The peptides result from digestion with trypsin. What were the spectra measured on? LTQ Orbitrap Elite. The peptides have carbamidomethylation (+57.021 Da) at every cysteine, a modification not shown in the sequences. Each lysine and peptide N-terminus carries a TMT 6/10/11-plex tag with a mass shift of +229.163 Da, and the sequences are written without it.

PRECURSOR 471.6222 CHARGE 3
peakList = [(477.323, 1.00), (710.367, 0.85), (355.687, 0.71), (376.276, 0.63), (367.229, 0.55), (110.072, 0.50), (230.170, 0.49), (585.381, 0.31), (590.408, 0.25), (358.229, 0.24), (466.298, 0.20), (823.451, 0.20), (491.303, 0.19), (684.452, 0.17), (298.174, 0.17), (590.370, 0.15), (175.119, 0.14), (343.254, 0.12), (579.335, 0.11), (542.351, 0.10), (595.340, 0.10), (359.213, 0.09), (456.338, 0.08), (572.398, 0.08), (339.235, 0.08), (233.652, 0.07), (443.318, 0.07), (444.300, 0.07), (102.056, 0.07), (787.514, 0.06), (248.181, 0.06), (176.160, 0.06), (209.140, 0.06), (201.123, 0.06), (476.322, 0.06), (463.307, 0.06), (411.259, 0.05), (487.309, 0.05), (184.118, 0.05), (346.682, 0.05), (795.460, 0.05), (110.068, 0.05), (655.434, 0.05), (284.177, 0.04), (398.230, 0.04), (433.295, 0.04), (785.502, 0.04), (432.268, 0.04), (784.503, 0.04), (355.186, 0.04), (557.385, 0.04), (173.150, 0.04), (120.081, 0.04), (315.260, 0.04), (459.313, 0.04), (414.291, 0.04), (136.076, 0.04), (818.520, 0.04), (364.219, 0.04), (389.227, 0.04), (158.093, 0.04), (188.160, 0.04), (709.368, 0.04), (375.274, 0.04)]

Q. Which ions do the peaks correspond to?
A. immonium E = 102.056, immonium H = 110.072, b1++ = 184.118, whole tag = 230.170, b2++ = 233.652, b3++ = 298.174, a1 = 339.235, b4-H2O++ = 346.682, b4++ = 355.687, b1 = 367.229, y1 = 376.276, y2-H2O = 459.313, b2 = 466.298, y2 = 477.323, y3-H2O = 572.398, y3 = 590.408, b3 = 595.340, b4 = 710.367, a5 = 795.460, y5 = 818.520, b5 = 823.451

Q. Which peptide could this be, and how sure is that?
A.
- HVEDLLTK | 99%

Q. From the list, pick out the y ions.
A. y1, y2, y3 and y5.